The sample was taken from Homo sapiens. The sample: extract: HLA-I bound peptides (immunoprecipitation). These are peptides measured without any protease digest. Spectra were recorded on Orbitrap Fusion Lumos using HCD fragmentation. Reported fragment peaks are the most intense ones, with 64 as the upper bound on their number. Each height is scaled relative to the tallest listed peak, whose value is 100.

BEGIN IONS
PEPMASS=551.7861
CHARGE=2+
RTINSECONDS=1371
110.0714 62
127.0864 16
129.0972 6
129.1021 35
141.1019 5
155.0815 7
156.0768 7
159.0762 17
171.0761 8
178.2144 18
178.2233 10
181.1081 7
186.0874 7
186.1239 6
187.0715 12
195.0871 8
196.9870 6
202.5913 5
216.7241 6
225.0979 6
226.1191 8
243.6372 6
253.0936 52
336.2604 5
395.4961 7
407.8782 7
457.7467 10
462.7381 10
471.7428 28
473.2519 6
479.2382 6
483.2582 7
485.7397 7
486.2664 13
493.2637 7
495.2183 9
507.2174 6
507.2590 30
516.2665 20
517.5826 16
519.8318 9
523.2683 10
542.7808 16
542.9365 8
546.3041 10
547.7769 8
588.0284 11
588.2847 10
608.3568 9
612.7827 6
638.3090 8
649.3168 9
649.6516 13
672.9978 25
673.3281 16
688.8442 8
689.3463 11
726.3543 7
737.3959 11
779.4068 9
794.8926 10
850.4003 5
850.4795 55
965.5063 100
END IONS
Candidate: HDLERKYAA
Probability correct: 0.99
Mods: none | Elemental formula: C48H75N15O15 | Calculated mass: 1101.5567 Da | Precursor error: +0.9 ppm | Backbone bonds with an ion: 7 of 8 | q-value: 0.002 | Protein match: Nucleosome assembly protein 1-like 4 (NAP1L4, Q99733) | Protein positions: 89-97 | Taxon: Homo sapiens
Ion assignments: H immonium at 110.0714 | a_2 at 225.0979 | b_2 at 253.0936 | b_7-18^2+ at 462.7381 | b_7^2+ at 471.7428 | y_8^2+ at 483.2582 | b_4 at 495.2183 | b_8^2+ at 507.2590 | precursor-18^2+ at 542.7808 | y_5 at 608.3568 | y_6 at 737.3959 | b_6 at 779.4068 | y_7 at 850.4795 | y_8 at 965.5063